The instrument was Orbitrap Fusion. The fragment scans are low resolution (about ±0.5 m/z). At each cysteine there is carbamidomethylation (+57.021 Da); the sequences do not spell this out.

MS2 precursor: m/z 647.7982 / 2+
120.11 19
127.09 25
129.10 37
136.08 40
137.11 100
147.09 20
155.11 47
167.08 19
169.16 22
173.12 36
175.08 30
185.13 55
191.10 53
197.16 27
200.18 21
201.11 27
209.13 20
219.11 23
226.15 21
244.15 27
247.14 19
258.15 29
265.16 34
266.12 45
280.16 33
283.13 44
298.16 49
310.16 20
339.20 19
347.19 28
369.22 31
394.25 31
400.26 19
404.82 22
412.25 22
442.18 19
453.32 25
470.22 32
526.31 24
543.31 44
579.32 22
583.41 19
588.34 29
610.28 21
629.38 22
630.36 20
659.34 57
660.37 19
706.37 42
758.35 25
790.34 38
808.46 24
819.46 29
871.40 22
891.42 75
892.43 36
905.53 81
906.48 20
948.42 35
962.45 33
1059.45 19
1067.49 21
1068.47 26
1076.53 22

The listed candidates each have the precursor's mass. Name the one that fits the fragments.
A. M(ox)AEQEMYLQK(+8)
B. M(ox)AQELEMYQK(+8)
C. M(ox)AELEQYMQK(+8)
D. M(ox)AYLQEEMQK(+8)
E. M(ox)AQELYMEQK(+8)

Which one? E, M(ox)AQELYMEQK(+8). Matches (b and y ions) = 5 for A, 8 for B, 4 for C, 6 for D and 10 for E.

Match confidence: 99%
Peaks accounted for: 155.11: y(1), 283.13: y(2), 412.25: y(3), 543.31: y(4), 706.37: y(5), 819.46: y(6), 948.42: y(7), 1076.53: y(8), 219.11: b(2), 347.19: b(3), 137.11: y(1)-H2O, 265.16: y(2)-H2O, 526.31: y(4)-NH3, 1059.45: y(8)-NH3, 201.11: b(2)-H2O, 120.11: a(1), 191.10: a(2), 136.08: immonium Y